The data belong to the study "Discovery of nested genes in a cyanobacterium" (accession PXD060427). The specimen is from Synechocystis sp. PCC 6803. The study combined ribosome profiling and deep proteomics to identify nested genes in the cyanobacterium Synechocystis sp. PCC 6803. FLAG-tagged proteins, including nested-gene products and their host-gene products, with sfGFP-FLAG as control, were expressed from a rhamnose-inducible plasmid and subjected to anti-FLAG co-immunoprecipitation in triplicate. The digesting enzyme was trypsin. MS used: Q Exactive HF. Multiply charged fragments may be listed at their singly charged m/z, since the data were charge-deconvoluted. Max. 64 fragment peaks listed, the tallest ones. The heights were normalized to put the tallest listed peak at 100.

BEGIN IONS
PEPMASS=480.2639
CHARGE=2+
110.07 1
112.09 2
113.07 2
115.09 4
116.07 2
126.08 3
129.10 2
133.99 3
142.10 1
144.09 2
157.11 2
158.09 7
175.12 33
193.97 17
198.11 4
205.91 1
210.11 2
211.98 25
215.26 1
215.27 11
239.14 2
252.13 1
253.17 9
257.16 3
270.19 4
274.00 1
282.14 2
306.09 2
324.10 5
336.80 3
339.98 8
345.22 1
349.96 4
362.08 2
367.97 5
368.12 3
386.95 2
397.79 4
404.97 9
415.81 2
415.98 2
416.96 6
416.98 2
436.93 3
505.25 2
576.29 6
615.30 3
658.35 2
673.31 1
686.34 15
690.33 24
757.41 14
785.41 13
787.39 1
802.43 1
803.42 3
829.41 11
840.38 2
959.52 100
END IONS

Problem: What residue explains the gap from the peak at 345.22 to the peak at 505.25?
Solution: Delta = 160.03; match: cysteine (C) with carbamidomethylation (residue mass 160.03).

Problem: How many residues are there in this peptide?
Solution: 8 residues.

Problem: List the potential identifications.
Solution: IRNAC[+57.0215]AVR
Reliability: near certain, 99%

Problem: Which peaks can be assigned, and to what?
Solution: 112.09 (R-NH3 immonium) | 157.11 (y1-H2O+) | 158.09 (y1-NH3+) | 175.12 (y1+) | 253.17 (b2-NH3+) | 257.16 (y2-NH3+) | 270.19 (b2+) | 345.22 (y3+) | 505.25 (y4+) | 576.29 (y5+) | 615.30 (b5+) | 658.35 (a6+) | 673.31 (y6-NH3+) | 686.34 (b6+) | 690.33 (y6+) | 757.41 (a7+) | 785.41 (b7+) | 829.41 (y7-NH3+) | 959.52 (p+)

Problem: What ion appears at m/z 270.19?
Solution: At m/z 270.19: b2+, corresponding to the first 2 residues (IR), charge 1+.

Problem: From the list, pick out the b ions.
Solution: b2, b5, b6 and b7.

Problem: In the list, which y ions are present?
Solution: y1, y3, y4, y5 and y6.